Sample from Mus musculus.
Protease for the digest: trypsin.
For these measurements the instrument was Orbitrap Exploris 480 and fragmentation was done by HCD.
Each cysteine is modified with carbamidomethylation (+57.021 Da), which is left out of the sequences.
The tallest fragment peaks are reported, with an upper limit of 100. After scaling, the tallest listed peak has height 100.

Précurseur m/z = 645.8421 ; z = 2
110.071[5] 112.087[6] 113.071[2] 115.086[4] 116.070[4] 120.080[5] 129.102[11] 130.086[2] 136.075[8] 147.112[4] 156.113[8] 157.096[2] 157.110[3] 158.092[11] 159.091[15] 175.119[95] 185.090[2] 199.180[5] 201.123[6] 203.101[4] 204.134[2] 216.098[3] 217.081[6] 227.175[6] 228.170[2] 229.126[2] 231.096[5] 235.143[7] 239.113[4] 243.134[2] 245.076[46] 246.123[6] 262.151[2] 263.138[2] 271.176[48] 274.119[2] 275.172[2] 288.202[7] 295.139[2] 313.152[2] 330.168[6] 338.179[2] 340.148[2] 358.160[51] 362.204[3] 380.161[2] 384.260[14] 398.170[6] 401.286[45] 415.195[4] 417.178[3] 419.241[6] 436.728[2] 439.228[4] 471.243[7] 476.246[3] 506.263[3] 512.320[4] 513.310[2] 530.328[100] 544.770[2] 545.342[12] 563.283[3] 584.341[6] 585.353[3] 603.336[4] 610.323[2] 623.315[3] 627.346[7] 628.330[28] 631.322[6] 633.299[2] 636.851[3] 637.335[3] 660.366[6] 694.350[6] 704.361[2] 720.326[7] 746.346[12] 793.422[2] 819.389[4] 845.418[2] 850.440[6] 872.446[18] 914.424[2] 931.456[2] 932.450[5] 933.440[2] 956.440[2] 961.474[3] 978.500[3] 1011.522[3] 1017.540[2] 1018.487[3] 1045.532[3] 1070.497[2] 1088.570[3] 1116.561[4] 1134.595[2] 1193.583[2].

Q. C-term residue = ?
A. Arginine, written R.

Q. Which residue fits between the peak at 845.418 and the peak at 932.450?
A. The gap comes to 87.032. The residue that fits is serine (S), residue mass 87.032.

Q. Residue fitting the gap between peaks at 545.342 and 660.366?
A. A gap of 115.024 fits aspartate (D), residue mass 115.027.

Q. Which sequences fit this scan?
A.
#1 YVRPDDVSLAR, probability 99%

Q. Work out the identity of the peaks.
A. 175.119 (y1), 545.342 (y5), 660.366 (y6), 872.446 (y8), 436.728 (y8^2), 263.138 (b2), 419.241 (b3), 631.322 (b5), 746.346 (b6), 845.418 (b7), 932.450 (b8), 1045.532 (b9), 1116.561 (b10), 157.110 (y1-H2O), 158.092 (y1-NH3), 229.126 (y2-NH3), 1011.522 (y9-NH3), 506.263 (y9-NH3^2), 914.424 (b8-H2O), 235.143 (a2), 1017.540 (a9), 1088.570 (a10), 637.335 (parent-NH3^2), 112.087 (imm(R-NH3)), 136.075 (imm(Y))

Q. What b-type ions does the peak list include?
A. b2, b3, b5, b6, b7, b8, b9 and b10.

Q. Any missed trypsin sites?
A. Missed sites: 0.

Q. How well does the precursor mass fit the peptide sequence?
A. The deviation from the calculated m/z of 645.8437 is -2.4 ppm.

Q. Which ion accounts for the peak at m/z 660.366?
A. Peak m/z 660.366 -> y6: the last 6 residues (DVSLAR), charge 1+.